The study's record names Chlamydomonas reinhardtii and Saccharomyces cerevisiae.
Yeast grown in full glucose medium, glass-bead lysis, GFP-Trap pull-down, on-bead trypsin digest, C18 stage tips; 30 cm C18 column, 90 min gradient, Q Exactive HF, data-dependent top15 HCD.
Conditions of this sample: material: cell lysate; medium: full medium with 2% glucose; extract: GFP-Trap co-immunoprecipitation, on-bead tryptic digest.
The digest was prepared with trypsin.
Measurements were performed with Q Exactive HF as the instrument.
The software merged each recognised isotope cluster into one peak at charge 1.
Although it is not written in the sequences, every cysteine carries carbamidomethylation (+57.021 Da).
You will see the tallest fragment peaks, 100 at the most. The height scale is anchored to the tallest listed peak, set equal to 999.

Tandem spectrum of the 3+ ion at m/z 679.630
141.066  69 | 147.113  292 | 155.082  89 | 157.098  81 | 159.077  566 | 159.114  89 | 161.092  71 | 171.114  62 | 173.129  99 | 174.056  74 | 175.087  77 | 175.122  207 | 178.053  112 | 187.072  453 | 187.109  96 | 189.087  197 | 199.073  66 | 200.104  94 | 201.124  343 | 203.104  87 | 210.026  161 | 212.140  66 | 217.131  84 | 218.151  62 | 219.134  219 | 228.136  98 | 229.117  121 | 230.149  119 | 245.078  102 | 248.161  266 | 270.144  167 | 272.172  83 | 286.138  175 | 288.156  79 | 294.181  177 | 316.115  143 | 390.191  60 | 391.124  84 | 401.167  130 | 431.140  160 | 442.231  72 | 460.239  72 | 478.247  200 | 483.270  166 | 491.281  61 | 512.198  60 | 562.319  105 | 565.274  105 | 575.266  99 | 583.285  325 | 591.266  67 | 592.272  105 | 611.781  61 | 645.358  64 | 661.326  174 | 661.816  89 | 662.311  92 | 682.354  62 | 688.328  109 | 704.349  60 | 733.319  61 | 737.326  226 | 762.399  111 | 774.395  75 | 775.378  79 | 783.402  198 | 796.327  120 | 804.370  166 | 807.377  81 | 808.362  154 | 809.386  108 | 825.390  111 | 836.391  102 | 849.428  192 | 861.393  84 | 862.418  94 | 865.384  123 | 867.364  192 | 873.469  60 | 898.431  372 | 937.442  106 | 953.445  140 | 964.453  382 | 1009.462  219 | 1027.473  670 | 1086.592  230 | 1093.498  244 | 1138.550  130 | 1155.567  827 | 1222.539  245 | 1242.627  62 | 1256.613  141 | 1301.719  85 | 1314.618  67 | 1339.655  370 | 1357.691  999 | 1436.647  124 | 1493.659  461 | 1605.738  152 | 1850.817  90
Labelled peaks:
147.113  y1 +K
248.161  y2 +T
491.281  y4 +KD
562.319  y5 +A
762.399  y7 +AE
849.428  y8 +S
964.453  y9 +D
1093.498  y10 +E
1222.539  y11 +E
611.781  y11++
1436.647  y13 +DV
1493.659  y14 +G
861.393  y16++ +DL
1850.817  y17 +E
187.072  b2 +DA
316.115  b3 +E
431.140  b4 +D
230.149  y2-H2O
159.077  a2
286.138  internal-DLG
401.167  internal-DLGD
Best match: DAEDLGDVEEDSAEAKDTK (0.99)
Modified residues: none | Formula: C81H129N21O40 | Calculated mass: 2035.8706 Da | Bond coverage: 14 of 18 | Protein: Histone deacetylase RPD3 (RPD3, P32561) | Position in protein: 397-415 | Organism: Saccharomyces cerevisiae